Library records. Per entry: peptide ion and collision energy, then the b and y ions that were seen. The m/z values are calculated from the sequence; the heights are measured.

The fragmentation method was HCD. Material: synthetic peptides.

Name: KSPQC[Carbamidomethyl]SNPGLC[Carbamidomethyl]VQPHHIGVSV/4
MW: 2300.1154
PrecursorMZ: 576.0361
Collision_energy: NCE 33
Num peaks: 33
118.086 53 y1
157.097 4 b3++
205.118 100 y2
216.134 18 b2
221.126 16 b4++
301.142 12 b5++
304.187 1 y3
313.187 4 b3
344.658 3 b6++
361.208 1 y4
401.679 3 b7++
423.235 16 y8++
441.246 29 b4
449.240 1 y12+++
474.292 3 y5
478.716 2 b9++
487.264 1 y9++
500.598 11 y14+++
535.258 6 b10++
536.799 2 y10++
601.276 16 b5
611.351 14 y6
616.814 11 y11++
673.356 8 y12++
688.308 16 b6
701.867 12 y13++
748.410 7 y7
750.393 58 y14++
802.351 24 b7
845.463 34 y8
973.521 3 y9
1072.590 4 y10
1232.620 2 y11

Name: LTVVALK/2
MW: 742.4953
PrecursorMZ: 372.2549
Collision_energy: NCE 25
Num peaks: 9
147.113 8 y1
215.139 29 b2
260.197 14 y2
265.189 2 y5++
331.234 22 y3
430.302 31 y4
484.313 3 b5
529.371 100 y5
630.419 90 y6

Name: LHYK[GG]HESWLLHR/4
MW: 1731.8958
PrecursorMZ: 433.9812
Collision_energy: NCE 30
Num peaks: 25
156.593 13 y2++
175.119 43 y1
213.135 12 y3++
242.147 2 y5+++
251.150 54 b2
269.677 4 y4++
312.178 100 y2
362.716 4 y5++
397.209 6 b5++
399.193 2 b8+++
414.214 9 b3
425.262 100 y3
470.754 3 y7++
494.925 8 y10+++
505.246 10 b7++
538.346 31 y4
540.611 23 y11+++
598.286 28 b8++
654.828 8 b9++
660.352 4 y9++
724.425 11 y5
741.884 3 y10++
811.457 12 y6
940.500 8 y7
1077.559 2 y8

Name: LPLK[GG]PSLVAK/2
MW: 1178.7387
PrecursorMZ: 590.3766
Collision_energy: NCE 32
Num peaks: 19
147.113 10 y1
211.144 12 b2
218.150 16 y2
317.218 4 y3
324.228 3 b3
428.766 3 y7++
430.302 1 y4
485.308 6 y8++
517.334 2 y5
533.835 100 y9++
566.366 12 b4
614.387 51 y6
750.451 5 b6
856.525 16 y7
863.535 5 b7
962.603 6 b8
969.609 13 y8
1033.641 3 b9
1066.662 6 y9

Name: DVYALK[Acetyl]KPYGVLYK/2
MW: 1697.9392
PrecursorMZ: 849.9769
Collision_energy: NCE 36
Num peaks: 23
147.113 42 y1
215.103 59 b2
310.176 59 y2
378.166 100 b3
423.260 31 y3
449.203 77 b4
522.329 6 y4
562.287 17 b5
569.337 5 y9++
579.350 23 y5
625.879 4 y10++
661.398 4 y11++
732.393 7 b6
742.413 9 y6
742.929 3 y12++
839.466 99 y7
967.561 40 y8
1137.667 19 y9
1177.625 3 b10
1250.751 12 y10
1276.694 2 b11
1321.788 9 y11
1484.851 2 y12